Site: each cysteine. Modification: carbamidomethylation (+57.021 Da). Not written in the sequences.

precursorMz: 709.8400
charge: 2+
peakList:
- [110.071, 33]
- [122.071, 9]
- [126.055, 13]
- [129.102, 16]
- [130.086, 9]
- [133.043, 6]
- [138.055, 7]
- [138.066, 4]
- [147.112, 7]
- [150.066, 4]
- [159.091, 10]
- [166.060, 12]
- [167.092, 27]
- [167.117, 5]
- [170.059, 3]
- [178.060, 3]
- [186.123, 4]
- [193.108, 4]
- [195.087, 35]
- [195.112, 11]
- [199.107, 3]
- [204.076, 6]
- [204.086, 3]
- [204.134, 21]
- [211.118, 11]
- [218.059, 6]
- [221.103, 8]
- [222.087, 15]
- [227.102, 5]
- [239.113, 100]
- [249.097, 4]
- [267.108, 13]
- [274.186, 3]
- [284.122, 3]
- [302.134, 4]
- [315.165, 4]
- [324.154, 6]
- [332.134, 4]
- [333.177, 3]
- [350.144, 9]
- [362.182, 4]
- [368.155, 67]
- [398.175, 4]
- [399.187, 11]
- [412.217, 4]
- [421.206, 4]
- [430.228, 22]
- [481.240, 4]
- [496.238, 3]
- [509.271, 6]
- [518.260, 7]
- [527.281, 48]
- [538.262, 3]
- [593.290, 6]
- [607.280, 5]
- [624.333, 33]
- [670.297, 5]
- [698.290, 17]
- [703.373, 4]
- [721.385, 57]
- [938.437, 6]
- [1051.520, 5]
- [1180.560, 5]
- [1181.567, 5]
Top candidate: THEIGCPPPPEGK (almost certain)
PTMs: only the fixed ones
Elemental formula: C61H95N17O20S
Calculated monoisotopic mass: 1417.6660 Da
Error: -0.4 ppm
Share of listed intensity explained: 75%
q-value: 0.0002
Precursor neutral mass: 1417.665 Da
Residues whose order the peaks leave open: T1-H2
Assignments:
- imm. H, 110.07
- y1-H2O, 129.10
- y1-NH3, 130.09
- imm. C(cam), 133.04
- y1, 147.11
- internal-PP-CO, 167.12
- y2-H2O, 186.12
- internal-PP, 195.11
- internal-PE-CO, 199.11
- y2, 204.13
- a2, 211.12
- internal-GC, 218.06
- b2-H2O, 221.10
- internal-PE, 227.10
- b2, 239.11
- internal-HE-H2O, 249.10
- internal-HE, 267.11
- internal-PEG, 284.12
- y3-H2O, 315.17
- internal-PPE, 324.15
- y3, 333.18
- b3-H2O, 350.14
- b3, 368.16
- b7 2+, 398.18
- y4-H2O, 412.22
- internal-PPPE, 421.21
- y4, 430.23
- b4, 481.24
- y5-H2O, 509.27
- internal-PPPPE, 518.26
- y5, 527.28
- b5, 538.26
- y6, 624.33
- a6, 670.30
- b6, 698.29
- y7-H2O, 703.37
- y7, 721.39
- y9, 938.44
- y10, 1051.52
- y11, 1180.56
- y11 isotope, 1181.57

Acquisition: Sample: Rattus norvegicus. Recorded for this sample: method: nanoLC-MS/MS, data-dependent acquisition, label-free. The proteins underwent trypsin digestion.